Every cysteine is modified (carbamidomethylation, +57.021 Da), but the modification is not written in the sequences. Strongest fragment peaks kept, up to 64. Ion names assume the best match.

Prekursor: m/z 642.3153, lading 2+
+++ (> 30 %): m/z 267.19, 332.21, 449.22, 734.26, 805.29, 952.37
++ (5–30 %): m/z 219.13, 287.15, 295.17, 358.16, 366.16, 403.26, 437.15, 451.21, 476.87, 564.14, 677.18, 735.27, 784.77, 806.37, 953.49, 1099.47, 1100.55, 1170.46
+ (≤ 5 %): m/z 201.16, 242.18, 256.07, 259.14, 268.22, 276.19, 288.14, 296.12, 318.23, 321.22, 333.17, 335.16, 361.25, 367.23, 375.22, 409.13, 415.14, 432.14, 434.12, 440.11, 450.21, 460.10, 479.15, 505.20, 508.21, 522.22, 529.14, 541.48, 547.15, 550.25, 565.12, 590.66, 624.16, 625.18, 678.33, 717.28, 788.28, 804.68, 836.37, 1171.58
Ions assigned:
- 335.16: y2
- 449.22: y3
- 564.14: y4
- 677.18: y5
- 734.26: y6
- 805.29: y7
- 403.26: y7 2+
- 952.37: y8
- 1099.47: y9
- 1170.46: y10
- 332.21: b3
- 479.15: b4
- 550.25: b5
- 432.14: y3-NH3
- 547.15: y4-NH3
- 717.28: y6-NH3
- 788.28: y7-NH3
- 451.21: a4
- 522.22: a5
- 450.21: y3 M+1
- 565.12: y4 M+1
- 678.33: y5 M+1
- 735.27: y6 M+1
- 806.37: y7 M+1
- 953.49: y8 M+1
- 1100.55: y9 M+1
- 1171.58: y10 M+1
Proposed peptide: LAFFAGIDNCR (confidence 99%)
Elemental formula: C57H86N16O16S
Explained intensity: 70%
Backbone bonds with an ion: 9 of 10
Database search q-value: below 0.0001
Protein: 3-hydroxyacyl-[acyl-carrier-protein] dehydratase FabZ (fabZ, P94584)
Position in protein: 82-92
Taxon: Bacillus subtilis
Observed mass: 1282.616 Da
Order not shown by the fragments: C10-R11

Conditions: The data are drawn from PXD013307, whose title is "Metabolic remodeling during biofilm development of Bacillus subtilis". The analysed material came from Bacillus subtilis subsp. subtilis NCIB 3610 = ATCC 6051 = DSM 10. Sample conditions: strain: NCIB 3610; material: pellicle biofilm cells; time: 28 h. Proteolytic enzyme: trypsin. Fragmentation mode: HCD. Fragment tolerance: 0.5 m/z.